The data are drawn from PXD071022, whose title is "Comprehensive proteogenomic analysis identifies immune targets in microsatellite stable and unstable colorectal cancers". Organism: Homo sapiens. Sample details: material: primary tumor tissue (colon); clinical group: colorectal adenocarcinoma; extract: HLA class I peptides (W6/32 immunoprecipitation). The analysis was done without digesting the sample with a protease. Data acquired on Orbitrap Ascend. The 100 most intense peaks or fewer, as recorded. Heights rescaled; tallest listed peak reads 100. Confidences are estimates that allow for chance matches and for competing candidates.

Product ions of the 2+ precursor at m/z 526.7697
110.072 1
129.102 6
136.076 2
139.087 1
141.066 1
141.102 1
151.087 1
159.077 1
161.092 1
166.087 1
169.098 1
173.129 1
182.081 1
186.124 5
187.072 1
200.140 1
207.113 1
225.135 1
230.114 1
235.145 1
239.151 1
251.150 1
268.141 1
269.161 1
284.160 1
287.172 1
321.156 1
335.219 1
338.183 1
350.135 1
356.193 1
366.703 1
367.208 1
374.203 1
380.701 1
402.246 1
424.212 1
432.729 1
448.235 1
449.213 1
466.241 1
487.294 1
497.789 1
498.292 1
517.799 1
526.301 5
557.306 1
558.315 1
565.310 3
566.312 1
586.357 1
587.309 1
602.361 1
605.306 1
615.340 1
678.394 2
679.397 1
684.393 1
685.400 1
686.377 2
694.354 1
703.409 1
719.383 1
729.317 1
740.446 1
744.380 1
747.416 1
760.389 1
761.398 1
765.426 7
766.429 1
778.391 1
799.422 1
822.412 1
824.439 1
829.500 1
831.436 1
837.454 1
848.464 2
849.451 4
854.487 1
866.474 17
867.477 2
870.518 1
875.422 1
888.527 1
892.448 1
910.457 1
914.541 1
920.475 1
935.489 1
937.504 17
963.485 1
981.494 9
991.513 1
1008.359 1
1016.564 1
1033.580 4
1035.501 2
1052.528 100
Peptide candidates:
  DAYVRRMAA (highly likely, 90%)
Precursor error: +1.5 ppm | Residues whose order the peaks leave open: V4-R5
Peak assignments:
136.076  imm(Y)
159.077  a2
161.092  y2
187.072  b2
350.135  b3
448.235  y4
587.309  y5-17
605.306  b5
686.377  y6-17
703.409  y6
744.380  b6-17
761.398  b6
849.451  y7-17
866.474  y7
867.477  y7+i
875.422  b7-17
892.448  b7
920.475  y8-17
935.489  a8
937.504  y8
963.485  b8
1052.528  precursor